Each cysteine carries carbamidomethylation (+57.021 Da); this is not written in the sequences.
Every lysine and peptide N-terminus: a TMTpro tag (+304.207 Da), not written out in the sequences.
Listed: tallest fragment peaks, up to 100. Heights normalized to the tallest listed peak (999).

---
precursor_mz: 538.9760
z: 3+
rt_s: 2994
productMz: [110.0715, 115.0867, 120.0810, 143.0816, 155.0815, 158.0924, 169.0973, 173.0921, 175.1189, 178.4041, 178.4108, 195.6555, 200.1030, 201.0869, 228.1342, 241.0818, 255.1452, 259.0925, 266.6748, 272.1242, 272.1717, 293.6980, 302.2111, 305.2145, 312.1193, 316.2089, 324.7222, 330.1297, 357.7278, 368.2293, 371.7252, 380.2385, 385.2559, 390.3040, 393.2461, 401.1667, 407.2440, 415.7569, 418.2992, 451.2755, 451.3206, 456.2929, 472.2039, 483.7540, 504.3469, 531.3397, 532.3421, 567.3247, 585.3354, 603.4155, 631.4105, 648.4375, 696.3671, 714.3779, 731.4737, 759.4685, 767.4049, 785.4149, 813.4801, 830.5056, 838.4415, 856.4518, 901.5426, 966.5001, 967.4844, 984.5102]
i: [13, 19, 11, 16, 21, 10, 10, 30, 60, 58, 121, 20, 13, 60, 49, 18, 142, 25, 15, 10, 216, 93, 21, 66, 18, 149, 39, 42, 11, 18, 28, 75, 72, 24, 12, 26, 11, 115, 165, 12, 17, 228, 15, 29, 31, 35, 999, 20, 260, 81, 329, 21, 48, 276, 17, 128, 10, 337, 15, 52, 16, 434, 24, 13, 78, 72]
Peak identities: y1 (175.1189), y2 (272.1717), y3 (385.2559), y4 (456.2929), y5 (585.3354), y6 (714.3779), y7 (785.4149), y8 (856.4518), y9 (984.5102), b1 (418.2992), b2 (532.3421), b3 (631.4105), b4 (759.4685), b5 (830.5056), b6 (901.5426), y1-NH3 (158.0924), y2-NH3 (255.1452), y3-NH3 (368.2293), y5-H2O (567.3247), y6-H2O (696.3671), y7-H2O (767.4049), y8-H2O (838.4415), y9-H2O (966.5001), y9-NH3 (967.4844), y9-H2O²⁺ (483.7540), b5-NH3 (813.4801), a1 (390.3040), a2 (504.3469), a3 (603.4155), a4 (731.4737), internal AA-CO (115.0867), internal AA (143.0816), internal AE-CO (173.0921), internal QA (200.1030), internal AE (201.0869), internal VQ (228.1342), internal EE-H2O (241.0818), internal EE (259.0925), internal AAE (272.1242), internal AEE-H2O (312.1193), internal AEE (330.1297), internal AAEE (401.1667), whole tag (305.2145)
Leading candidate: LNVQAAEEALPR
Confidence: very strong
Not ruled out: none
Modified residues: only the fixed ones
Molecular formula: C64[13C]7H120N18[15N]2O22
Protein: Glycerol-3-phosphate dehydrogenase, mitochondrial (GPD2, P43304)
Protein positions: 561-572
Specificity: one end was not made by the enzyme
Residues the ladder does not order: none

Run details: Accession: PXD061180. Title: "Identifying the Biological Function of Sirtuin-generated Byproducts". The sample was prepared from Homo sapiens. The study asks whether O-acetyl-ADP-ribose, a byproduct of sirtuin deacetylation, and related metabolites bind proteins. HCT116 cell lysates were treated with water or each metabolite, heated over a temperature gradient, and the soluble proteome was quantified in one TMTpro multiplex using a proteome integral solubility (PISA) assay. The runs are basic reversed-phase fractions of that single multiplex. Experimental condition: strain: HCT116; material: cell lysate; extract: soluble fraction after 48-58 °C heat gradient; multiplexed treatments: water control, O-acetyl-ADP-ribose, ADP-ribose, nicotinamide, NAD, AMP (1 mM each). The protein sample was treated with trypsin for digestion. Setup: Orbitrap Fusion Lumos, HCD.